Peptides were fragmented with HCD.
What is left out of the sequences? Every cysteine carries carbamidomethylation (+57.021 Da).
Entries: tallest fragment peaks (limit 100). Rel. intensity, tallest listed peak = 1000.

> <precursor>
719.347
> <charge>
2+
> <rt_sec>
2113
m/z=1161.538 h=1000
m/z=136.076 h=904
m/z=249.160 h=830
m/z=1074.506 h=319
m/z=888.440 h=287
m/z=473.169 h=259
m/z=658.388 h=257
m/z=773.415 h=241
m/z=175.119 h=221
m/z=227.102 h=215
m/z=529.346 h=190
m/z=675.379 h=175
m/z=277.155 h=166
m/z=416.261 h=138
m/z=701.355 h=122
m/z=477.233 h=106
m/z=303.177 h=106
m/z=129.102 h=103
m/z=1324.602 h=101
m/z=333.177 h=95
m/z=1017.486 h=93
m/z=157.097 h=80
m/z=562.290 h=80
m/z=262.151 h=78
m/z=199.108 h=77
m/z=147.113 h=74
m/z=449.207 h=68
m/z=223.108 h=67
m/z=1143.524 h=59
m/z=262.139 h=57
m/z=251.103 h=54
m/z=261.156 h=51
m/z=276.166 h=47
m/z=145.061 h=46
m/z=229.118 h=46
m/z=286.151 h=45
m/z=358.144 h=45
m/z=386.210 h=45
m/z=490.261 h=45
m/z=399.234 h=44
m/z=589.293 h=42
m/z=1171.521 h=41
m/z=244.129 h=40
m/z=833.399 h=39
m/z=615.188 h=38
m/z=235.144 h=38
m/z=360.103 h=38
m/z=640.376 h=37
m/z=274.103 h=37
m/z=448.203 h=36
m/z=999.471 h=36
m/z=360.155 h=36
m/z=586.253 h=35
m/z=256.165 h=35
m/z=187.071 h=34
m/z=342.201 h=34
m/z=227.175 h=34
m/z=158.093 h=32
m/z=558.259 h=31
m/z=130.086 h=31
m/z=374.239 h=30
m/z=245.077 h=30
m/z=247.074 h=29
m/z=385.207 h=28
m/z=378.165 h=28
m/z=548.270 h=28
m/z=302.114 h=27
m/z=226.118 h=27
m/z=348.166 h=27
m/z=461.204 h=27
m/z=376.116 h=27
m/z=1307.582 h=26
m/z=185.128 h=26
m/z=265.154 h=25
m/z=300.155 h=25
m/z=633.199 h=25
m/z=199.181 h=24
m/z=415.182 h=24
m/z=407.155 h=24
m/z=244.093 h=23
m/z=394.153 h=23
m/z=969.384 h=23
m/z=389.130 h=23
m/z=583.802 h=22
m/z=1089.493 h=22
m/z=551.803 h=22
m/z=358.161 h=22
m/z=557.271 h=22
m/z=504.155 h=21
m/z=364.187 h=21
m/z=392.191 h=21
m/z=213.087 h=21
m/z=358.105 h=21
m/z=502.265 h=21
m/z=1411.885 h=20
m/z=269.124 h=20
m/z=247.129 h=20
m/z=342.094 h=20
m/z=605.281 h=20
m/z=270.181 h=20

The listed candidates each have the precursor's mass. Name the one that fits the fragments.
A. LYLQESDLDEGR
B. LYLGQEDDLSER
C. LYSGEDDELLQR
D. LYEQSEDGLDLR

LYSGEDDELLQR, choice C.

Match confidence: 0.99
Matched peaks: 136.076 (imm(Y)); 145.061 (int(SG)); 158.093 (y1-NH3); 175.119 (y1); 187.071 (int(GE)); 199.181 (int(LL-CO)); 223.108 (int(YS-CO)); 227.175 (int(LL)); 245.077 (int(ED)); 249.160 (a2); 251.103 (int(YS)); 274.103 (int(SGE)); 277.155 (b2); 286.151 (y2-NH3); 303.177 (y2); 342.094 (int(EDD-H2O)); 358.161 (int(DEL)); 360.103 (int(EDD)); 364.187 (b3); 389.130 (int(SGED)); 399.234 (y3-NH3); 416.261 (y3); 529.346 (y4); 640.376 (y5-H2O); 658.388 (y5); 773.415 (y6); 888.440 (y7); 999.471 (y8-H2O); 1017.486 (y8); 1074.506 (y9); 1143.524 (y10-H2O); 1161.538 (y10); 1307.582 (y11-NH3); 1324.602 (y11)